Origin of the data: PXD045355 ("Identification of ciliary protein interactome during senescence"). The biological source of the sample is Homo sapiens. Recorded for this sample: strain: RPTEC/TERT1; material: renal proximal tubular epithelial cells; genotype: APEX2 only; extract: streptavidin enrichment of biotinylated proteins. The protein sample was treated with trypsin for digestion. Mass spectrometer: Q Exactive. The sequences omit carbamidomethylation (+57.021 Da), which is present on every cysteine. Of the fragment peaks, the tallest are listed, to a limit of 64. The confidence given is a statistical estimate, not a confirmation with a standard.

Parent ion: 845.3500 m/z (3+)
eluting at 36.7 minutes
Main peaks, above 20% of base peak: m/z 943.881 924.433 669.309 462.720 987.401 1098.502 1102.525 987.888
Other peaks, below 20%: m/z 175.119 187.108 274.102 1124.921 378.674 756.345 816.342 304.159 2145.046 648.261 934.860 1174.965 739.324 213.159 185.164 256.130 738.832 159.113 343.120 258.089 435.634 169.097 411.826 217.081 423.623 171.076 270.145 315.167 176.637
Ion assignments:
175.119  y1
304.159  y2
669.309  y5
756.345  y6
378.674  y6 2+
924.433  y8
462.720  y8 2+
1098.502  y10
943.881  y17 2+
987.401  y18 2+
187.108  b2
739.324  y6-NH3
169.097  b2-H2O
270.145  b3-H2O
159.113  a2
217.081  DT internal
256.130  SPA internal
258.089  PC internal
274.102  TGD internal
Proposed sequence: VSTGDTSPCGTEEDSSPASPMHER, probability 90%
Modified residues: only the fixed ones; Theoretical neutral mass: 2533.0333 Da; Mass error: -2.0 ppm; Matched intensity: 69%; Backbone bonds with an ion: 9 of 23; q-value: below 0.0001; Species: Homo sapiens; Precursor neutral mass: 2533.028 Da; Residues whose order the peaks leave open: V1-S2, T3-T6, P8-D14, P17-A18, P20-H22